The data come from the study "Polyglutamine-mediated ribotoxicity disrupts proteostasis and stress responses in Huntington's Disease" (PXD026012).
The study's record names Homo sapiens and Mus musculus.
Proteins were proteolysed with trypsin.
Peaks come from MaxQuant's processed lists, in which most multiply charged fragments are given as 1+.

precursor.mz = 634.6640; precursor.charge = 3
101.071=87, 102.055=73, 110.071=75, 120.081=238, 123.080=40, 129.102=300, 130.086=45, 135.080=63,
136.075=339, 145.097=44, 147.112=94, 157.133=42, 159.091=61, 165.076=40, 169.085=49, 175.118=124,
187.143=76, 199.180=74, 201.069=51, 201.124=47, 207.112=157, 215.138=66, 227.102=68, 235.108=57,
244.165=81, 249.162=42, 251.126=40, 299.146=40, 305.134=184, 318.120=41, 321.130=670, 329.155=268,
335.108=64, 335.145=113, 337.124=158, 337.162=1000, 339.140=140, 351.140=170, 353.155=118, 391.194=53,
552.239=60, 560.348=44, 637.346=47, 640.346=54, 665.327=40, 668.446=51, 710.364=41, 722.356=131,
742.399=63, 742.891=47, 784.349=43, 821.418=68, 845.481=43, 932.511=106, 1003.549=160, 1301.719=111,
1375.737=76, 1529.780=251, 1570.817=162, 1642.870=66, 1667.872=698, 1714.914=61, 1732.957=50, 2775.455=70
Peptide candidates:
1) YAPSGFYIASGDISGKLR (99%)
Mods: none
Molecular formula: C87H132N22O26
Calculated monoisotopic mass: 1900.9683 Da
Precursor error: +1.0 ppm
Share of listed intensity explained: 28%
Protein: WD repeat-containing protein 1 (Wdr1, O88342)
Position in protein: 66-83
Protein's organism: Mus musculus
Precursor neutral mass: 1900.970 Da
Fragment assignments:
120.081  F immonium
136.075  Y immonium
175.118  y1
207.112  a2
235.108  b2
560.348  y5
640.346  y12^2
665.327  int(PSGFYI)
742.399  y14^2
845.481  y8
932.511  y9
1003.549  y10
1570.817  y15
1667.872  y16